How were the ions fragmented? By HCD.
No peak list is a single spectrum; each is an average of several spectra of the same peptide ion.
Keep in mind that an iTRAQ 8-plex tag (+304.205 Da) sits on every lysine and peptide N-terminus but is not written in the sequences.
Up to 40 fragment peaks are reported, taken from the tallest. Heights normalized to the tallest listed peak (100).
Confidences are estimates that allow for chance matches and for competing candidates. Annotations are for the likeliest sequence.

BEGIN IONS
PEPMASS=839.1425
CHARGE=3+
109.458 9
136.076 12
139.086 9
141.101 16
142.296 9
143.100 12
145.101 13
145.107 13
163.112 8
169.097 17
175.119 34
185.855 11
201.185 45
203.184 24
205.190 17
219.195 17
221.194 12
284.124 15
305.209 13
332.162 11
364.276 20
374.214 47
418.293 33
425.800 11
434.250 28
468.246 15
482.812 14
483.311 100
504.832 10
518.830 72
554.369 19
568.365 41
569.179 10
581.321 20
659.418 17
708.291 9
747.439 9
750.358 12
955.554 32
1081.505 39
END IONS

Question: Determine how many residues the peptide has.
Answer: 17 amino acid residues.

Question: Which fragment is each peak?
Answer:
m/z 483.311: b3 2+
m/z 518.830: b4 2+
m/z 374.214: y3
m/z 568.365: b5 2+
m/z 1081.505: y9
m/z 175.119: y1
m/z 418.293: b1
m/z 659.418: b7-H2O 2+
m/z 169.097: PA internal
m/z 141.101: PA-CO internal
m/z 305.209: cleaved tag
m/z 750.358: y6
m/z 136.076: immonium Y
m/z 332.162: PAY internal
m/z 425.800: b2 2+
m/z 708.291: PAYFND internal

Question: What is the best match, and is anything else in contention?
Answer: IKDAVVTVPAYFNDAQR
Confidence: 0.99
Competing matches: nothing close

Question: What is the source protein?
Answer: Heat shock 70 kDa protein BIP1 (BIP1, Q9LKR3), residues 171 to 187 (shared; other genes: 1).

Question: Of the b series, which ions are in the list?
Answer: b1, b2, b3, b4 and b5.